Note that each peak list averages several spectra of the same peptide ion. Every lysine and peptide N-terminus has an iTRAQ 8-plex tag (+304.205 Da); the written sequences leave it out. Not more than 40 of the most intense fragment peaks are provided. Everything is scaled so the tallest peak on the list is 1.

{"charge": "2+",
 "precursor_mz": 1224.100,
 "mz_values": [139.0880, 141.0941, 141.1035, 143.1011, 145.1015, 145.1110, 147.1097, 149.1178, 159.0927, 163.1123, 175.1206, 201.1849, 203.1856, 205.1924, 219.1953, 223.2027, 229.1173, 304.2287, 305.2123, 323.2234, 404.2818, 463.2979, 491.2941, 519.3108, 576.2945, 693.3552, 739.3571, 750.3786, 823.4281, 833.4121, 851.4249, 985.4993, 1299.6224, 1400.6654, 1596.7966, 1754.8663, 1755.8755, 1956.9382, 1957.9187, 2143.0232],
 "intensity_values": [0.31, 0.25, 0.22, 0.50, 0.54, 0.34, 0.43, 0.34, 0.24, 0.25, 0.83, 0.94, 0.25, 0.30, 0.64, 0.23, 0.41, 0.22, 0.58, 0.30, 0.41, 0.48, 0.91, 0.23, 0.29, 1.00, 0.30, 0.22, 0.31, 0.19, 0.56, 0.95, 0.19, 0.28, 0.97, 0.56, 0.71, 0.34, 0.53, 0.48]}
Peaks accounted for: y1 = 175.1206 | y4 = 576.2945 | y5 = 739.3571 | y7 = 985.4993 | y10 = 1299.6224 | y11 = 1400.6654 | y13 = 1596.7966 | y15 = 1754.8663 | y17 = 1956.9382 | b1 = 491.2941 | b3 = 693.3552 | b4 = 750.3786 | b5 = 851.4249 | b5-H2O = 833.4121 | a1 = 463.2979 | a5 = 823.4281 | imm. W = 159.0927 | cleaved tag = 305.2123 | y15 M+1 = 1755.8755 | y17 M+1 = 1957.9187
Suggested sequence: WSDGTPVTAQDFVYSWQR
Certainty: confident
PTMs: only the fixed ones
Intensity explained: 58%
Source protein: Periplasmic oligopeptide-binding protein OppA (oppA, P23843)
Residues: 108-125
Species: Escherichia coli

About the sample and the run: Biological source: Escherichia coli. Ions fragmented via HCD.